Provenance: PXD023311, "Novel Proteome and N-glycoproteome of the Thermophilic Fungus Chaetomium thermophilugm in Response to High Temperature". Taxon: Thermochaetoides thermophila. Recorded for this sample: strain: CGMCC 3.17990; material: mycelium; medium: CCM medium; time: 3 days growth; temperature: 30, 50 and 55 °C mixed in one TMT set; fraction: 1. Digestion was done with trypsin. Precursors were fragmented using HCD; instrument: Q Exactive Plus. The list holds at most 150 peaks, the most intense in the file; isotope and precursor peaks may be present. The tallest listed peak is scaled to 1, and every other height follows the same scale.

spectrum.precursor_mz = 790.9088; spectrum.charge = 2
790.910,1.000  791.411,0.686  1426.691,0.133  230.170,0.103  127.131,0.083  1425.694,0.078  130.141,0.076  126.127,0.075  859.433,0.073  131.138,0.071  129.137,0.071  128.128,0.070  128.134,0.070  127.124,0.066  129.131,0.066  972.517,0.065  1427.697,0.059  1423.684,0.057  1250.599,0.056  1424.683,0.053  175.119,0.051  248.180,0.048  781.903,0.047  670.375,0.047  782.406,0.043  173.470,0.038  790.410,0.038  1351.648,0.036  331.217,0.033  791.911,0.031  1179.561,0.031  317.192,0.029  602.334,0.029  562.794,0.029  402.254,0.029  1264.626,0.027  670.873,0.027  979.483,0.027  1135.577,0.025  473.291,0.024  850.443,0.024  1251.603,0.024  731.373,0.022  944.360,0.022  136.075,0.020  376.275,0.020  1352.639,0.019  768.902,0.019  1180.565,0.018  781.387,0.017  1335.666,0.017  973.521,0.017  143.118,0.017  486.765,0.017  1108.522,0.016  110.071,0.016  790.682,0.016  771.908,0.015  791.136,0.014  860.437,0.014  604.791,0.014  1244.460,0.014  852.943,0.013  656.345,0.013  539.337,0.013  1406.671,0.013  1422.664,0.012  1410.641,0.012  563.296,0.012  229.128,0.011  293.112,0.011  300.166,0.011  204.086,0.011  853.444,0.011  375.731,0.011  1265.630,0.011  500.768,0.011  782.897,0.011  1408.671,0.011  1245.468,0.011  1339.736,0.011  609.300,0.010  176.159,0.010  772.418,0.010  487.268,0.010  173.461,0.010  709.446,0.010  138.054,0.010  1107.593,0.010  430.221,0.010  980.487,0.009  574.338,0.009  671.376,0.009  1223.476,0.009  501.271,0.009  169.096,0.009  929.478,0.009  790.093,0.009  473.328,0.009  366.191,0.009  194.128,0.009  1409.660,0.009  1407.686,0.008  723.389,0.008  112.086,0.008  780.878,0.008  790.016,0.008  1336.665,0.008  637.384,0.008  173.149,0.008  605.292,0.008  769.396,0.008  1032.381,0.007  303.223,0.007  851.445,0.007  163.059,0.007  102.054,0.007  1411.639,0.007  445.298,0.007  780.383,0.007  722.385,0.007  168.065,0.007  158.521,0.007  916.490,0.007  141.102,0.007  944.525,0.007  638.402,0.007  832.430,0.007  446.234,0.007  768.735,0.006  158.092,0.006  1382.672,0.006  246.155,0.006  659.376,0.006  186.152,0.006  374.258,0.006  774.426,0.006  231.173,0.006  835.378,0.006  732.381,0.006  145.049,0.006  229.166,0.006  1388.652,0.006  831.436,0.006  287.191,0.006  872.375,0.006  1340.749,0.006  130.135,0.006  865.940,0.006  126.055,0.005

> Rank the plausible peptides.
[+229.1629]-TAAEEQLYEAAR
Conf.: 99%

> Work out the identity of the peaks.
790.910 p(2+) | 791.411 p(2+)+i | 230.170 intact tag | 127.131 reporter ion | 130.141 reporter ion | 126.127 reporter ion | 859.433 b6 | 131.138 reporter ion | 129.137 reporter ion | 128.128 reporter ion | 128.134 reporter ion | 127.124 reporter ion | 129.131 reporter ion | 972.517 b7 | 1250.599 y11 | 175.119 y1 | 781.903 p-H2O(2+) | 782.406 p-H2O(2+)+i | 331.217 b1 | 791.911 p(2+)+2i | 1179.561 y10 | 317.192 y3 | 602.334 b4 | 402.254 b2 | 1264.626 b9 | 979.483 y8 | 1135.577 b8 | 473.291 b3 | 850.443 y7 | 1251.603 y11+i | 731.373 b5 | 136.075 imm(Y) | 1180.565 y10+i | 1335.666 b10 | 973.521 b7+i | 1108.522 y9 | 860.437 b6+i | 229.128 y2-NH3 | 300.166 y3-NH3 | 1265.630 b9+i | 609.300 y5 | 1107.593 a8 | 980.487 y8+i | 574.338 a4 | 112.086 imm(R-NH3) | 1336.665 b10+i | 303.223 a1 | 851.445 y7+i | 102.054 imm(E) | 445.298 a3 | 722.385 y6 | 944.525 a7 | 832.430 y7-H2O | 446.234 y4 | 158.092 y1-NH3 | 246.155 y2 | 374.258 a2 | 231.173 intact tag+i | 732.381 b5+i | 831.436 a6 | 130.135 reporter ion

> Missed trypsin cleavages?
No missed cleavages.